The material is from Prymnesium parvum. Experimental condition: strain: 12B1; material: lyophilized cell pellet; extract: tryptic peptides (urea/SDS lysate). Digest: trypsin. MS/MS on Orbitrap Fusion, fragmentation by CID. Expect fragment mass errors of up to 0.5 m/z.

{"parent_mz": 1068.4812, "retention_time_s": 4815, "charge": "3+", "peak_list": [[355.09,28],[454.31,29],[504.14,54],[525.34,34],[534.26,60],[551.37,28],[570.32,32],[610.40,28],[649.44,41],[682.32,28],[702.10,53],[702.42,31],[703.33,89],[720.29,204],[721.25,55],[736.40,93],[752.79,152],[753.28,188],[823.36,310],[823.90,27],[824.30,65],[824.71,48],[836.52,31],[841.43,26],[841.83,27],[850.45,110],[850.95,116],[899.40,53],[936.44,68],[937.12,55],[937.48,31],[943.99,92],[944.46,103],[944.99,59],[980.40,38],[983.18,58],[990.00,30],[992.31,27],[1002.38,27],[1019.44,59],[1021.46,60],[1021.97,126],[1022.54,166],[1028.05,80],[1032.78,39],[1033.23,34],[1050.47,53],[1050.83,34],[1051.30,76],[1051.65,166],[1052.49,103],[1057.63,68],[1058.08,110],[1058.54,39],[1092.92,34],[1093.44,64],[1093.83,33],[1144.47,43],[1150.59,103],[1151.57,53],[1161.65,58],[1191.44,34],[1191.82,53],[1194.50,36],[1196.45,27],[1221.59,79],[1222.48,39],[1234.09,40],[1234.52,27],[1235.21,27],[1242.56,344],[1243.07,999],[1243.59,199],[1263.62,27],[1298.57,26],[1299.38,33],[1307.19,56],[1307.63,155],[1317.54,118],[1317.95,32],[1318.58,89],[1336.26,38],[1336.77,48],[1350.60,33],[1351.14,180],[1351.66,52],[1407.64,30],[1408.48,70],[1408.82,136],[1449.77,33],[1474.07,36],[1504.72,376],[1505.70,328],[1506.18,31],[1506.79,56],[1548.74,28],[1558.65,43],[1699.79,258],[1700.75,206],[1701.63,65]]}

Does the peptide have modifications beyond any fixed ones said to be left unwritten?
Yes: carbamidomethylation on C31.

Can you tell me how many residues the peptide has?
Residue count: 32.

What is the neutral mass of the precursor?
The m/z less the proton mass (1.00728), all multiplied by 3, is 3202.422 Da.

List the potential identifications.
AADMDSEPTTAARPEGVPADAVDISSDGGLC[+57.0215]K (0.99)

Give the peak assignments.
b5 (504.14), y5 (534.26), y6 (649.44), b7 (720.29), b7 isotope (721.25), y7 (736.40), y15++ (752.79), y8 (823.36), b17++ (850.45), y9 (936.44), y19++ (943.99), b10 (1019.44), y20++ (1021.97), y10 (1051.65), y10 isotope (1052.49), y21++ (1057.63), y11 (1150.59), y11 isotope (1151.57), b12 (1161.65), y12 (1221.59), y12 isotope (1222.48), y25++ (1243.07), y26++ (1307.19), b13 (1317.54), y13 (1336.77), y27++ (1351.14), y14 (1407.64), y15 (1504.72), y15 isotope (1505.70), b17 (1699.79), b17 isotope (1700.75)

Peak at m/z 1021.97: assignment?
The ion at m/z 1021.97 is y20++, corresponding to the last 20 residues (RPEGVPADAVDISSDGGLCK), charge 2+.